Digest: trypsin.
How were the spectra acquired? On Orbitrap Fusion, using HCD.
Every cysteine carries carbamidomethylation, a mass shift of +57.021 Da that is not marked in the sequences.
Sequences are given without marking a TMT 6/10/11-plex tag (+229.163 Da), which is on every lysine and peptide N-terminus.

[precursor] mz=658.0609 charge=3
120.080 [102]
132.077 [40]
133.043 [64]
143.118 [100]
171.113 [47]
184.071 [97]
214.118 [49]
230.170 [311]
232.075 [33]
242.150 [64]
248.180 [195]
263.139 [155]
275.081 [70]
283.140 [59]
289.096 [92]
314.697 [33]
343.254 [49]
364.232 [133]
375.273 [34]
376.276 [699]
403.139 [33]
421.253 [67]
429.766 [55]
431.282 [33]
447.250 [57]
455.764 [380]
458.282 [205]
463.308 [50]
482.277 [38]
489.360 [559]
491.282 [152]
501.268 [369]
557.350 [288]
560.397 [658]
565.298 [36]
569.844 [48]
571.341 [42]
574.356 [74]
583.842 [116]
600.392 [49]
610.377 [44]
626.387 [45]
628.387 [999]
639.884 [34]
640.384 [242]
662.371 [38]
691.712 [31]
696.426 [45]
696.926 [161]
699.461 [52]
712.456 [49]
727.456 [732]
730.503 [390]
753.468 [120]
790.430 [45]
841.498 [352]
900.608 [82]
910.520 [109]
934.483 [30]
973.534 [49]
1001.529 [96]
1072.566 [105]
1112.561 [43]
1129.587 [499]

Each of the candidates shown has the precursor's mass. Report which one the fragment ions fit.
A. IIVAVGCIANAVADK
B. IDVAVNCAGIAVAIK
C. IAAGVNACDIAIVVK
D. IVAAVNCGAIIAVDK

B
b and y ions that find a matching peak: 2 for A, 14 for B, 2 for C and 2 for D.

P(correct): 0.99
Peak labels:
ion	m/z
imm. C(cam)	133.043
internal VA-CO	143.118
internal VA	171.113
internal VN	214.118
tag ion	230.170
internal CA	232.075
internal AGI	242.150
internal NC	275.081
internal CAG	289.096
b1	343.254
y1	376.276
internal NCAG	403.139
b2	458.282
y2	489.360
b3	557.350
y3	560.397
a4	600.392
b4-H2O	610.377
b4	628.387
a5	699.461
b5	727.456
y5	730.503
b6	841.498
y7	900.608
a7	973.534
b7	1001.529
b8	1072.566
b9-NH3	1112.561
b9	1129.587